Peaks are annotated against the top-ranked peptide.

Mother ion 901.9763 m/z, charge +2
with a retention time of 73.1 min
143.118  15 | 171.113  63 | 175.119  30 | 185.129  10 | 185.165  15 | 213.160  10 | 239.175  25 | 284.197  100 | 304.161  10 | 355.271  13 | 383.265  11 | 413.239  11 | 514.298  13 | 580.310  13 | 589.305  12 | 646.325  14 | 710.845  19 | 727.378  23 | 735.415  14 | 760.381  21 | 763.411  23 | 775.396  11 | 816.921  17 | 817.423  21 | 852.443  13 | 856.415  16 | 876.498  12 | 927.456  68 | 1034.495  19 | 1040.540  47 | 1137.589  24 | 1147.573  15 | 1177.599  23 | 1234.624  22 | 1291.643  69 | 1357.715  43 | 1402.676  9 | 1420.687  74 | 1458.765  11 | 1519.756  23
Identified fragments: 143.118 -> a2 | 171.113 -> b2 | 175.119 -> y1 | 185.129 -> AL internal | 185.165 -> LV-28 internal | 213.160 -> LV internal | 284.197 -> b3 | 304.161 -> y2 | 355.271 -> a4 | 383.265 -> b4 | 413.239 -> ALVE internal | 580.310 -> y4 | 589.305 -> y9^2 | 646.325 -> y11^2 | 710.845 -> y12^2 | 727.378 -> y5 | 735.415 -> a8 | 760.381 -> y13^2 | 763.411 -> b8 | 816.921 -> y14^2 | 817.423 -> y14^2 M+1 | 852.443 -> y15^2 | 856.415 -> y6 | 876.498 -> b9 | 927.456 -> y7 | 1040.540 -> y8 | 1177.599 -> y9 | 1234.624 -> y10 | 1291.643 -> y11 | 1402.676 -> y12-18 | 1420.687 -> y12 | 1519.756 -> y13
Peptide call: VALVEGGHIAEFYLER
Posterior probability: 99%
Next best: none found
Modified residues: none | Calculated mass: 1801.9363 Da | Error: +1.0 ppm | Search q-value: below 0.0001 | From protein: Ribonuclease, Rne/Rng family (MXAN_5640, Q1D0P4) | Position in protein: 16-31
Apparently also in the isolation window: AAGM(+15.99)TPIIC(+57.02)VGETLAER, charge 2, m/z 902.95; its peaks: 775.396 -> y7 | 1034.495 -> y9 | 1147.573 -> y10 | 1357.715 -> y12 | 1458.765 -> y13

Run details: Material from Myxococcus xanthus DK 1622 was analysed. Sample conditions: strain: DK1622 derivative. Enzymatic digestion was performed using trypsin. Recorded on Q Exactive.